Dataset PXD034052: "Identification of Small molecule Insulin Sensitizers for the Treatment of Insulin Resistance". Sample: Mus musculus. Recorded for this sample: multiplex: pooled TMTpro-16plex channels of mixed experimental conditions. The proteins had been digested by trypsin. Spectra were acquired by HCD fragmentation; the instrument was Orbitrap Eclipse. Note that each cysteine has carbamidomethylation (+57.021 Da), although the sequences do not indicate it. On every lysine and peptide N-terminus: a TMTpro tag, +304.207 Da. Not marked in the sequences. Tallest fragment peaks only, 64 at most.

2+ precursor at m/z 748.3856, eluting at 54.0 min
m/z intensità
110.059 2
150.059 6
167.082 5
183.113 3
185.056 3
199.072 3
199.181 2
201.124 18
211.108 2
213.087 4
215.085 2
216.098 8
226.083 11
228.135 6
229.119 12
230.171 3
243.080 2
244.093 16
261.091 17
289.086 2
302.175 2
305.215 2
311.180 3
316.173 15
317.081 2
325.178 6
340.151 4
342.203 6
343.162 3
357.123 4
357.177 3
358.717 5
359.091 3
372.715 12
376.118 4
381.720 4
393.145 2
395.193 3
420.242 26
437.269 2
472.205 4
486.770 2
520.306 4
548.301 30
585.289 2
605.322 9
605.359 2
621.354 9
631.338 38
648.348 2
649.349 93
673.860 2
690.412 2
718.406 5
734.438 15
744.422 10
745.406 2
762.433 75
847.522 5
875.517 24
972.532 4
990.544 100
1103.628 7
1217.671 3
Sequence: DQTLLDLNEM, probability 99%
Molecular formula: C57[13C]7H107N13[15N]2O23S
Calculated mass: 1494.7561 Da
Precursor error: +0.4 ppm
Share of listed intensity explained: 82%
Bonds covered: 9 of 9
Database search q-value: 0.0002
Neutral mass: 1494.757 Da
Peaks accounted for: 990.544 (b6), 649.349 (b3), 762.433 (b4), 631.338 (b3-H2O), 548.301 (b2), 420.242 (b1), 875.517 (b5), 201.124 (int LD-CO), 261.091 (y2-H2O), 244.093 (int NE), 734.438 (a4), 229.119 (int LD), 226.083 (int NE-H2O), 744.422 (b4-H2O), 621.354 (a3), 216.098 (int NE-CO), 1103.628 (b7), 150.059 (y1), 342.203 (int LLD), 228.135 (int LN), 847.522 (a5), 376.118 (y3-NH3), 520.306 (a2), 472.205 (int DLNE), 972.532 (b6-H2O), 343.162 (int DLN), 1217.671 (b8), 357.177 (int LNE), 393.145 (y3), 745.406 (b4-NH3), 305.215 (intact tag)